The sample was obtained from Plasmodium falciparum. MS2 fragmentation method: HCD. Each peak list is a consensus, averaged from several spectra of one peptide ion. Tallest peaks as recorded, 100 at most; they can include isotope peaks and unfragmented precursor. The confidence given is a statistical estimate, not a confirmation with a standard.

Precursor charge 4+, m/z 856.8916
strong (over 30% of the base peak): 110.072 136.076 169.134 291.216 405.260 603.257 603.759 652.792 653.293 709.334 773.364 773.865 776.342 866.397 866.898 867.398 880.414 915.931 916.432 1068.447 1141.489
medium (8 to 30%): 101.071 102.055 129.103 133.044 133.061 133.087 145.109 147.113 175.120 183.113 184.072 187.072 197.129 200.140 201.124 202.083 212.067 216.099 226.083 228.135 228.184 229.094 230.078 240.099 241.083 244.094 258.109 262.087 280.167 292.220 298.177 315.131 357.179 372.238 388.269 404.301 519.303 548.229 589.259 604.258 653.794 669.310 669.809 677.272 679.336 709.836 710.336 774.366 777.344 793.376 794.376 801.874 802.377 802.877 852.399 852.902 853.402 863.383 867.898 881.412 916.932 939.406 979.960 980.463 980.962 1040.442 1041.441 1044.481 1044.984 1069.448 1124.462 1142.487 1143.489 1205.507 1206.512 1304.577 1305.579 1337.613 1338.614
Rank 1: (+144.10)-C(+57.02)NEEVYEHVIQGEVQEPVTC(+57.02)SNC(+57.02)NNK(+144.10) [very strong]
Modifications: an iTRAQ 4-plex tag on the N-terminus, carbamidomethylation on C1, carbamidomethylation on C20, carbamidomethylation on C23 and an iTRAQ 4-plex tag on K26
Matched intensity: 91%
Residues the ladder does not order: C1-E3, P17-V18
Assigned peaks:
866.397  b13++
291.216  y1
603.257  b8++
866.898  b13++ iso1
652.792  b9++
136.076  imm(Y)
603.759  b8++ iso1
110.072  imm(H)
867.398  b13++ iso2
169.134  PV-CO internal
405.260  y2
653.293  b9++ iso1
773.364  b11++
1141.489  y8
1068.447  b7
776.342  b5
709.334  b10++
880.414  y6
915.931  b14++
916.432  b14++ iso1
773.865  b11++ iso1
519.303  y3
1040.442  y7
229.094  NN internal
228.135  VQ internal
258.109  QE internal
709.836  b10++ iso1
801.874  b12++
197.129  PV internal
793.376  y5
677.272  b4
145.109  tag ion
102.055  imm(E)
679.336  y4
1044.984  b16++ iso1
1142.487  y8 iso1
1044.481  b16++
802.377  b12++ iso1
980.463  b15++ iso1
979.960  b15++
298.177  PVT internal
604.258  b8++ iso2
881.412  y6 iso1
101.071  imm(Q)
1069.448  b7 iso1
852.399  precursor-H2O++++
1205.507  b8
244.094  NE internal
669.310  y10++
774.366  b11++ iso2
867.898  b13++ iso3
1337.613  y10
1041.441  y7 iso1
653.794  b9++ iso2
939.406  b6
916.932  b14++ iso2
201.124  VT internal
202.083  SN internal
240.099  QE-H2O internal
794.376  y5 iso1
280.167  PVT-H2O internal
1304.577  b9
200.140  VQ-CO internal
710.336  b10++ iso2
262.087  TC(+57.02) internal
777.344  b5 iso1
184.072  SN-H2O internal
1143.489  y8 iso2
1338.614  y10 iso1
226.083  NE-H2O internal
1124.462  y8-NH3
669.809  y10++ iso1
980.962  b15++ iso2
133.044  imm(C(cam))
548.229  b3
292.220  y1 iso1
216.099  NE-CO internal
1206.512  b8 iso1
863.383  y6-NH3
315.131  QGE internal
1305.579  b9 iso1
183.113  VT-H2O internal
802.877  b12++ iso2
357.179  EVQ internal
187.072  GE internal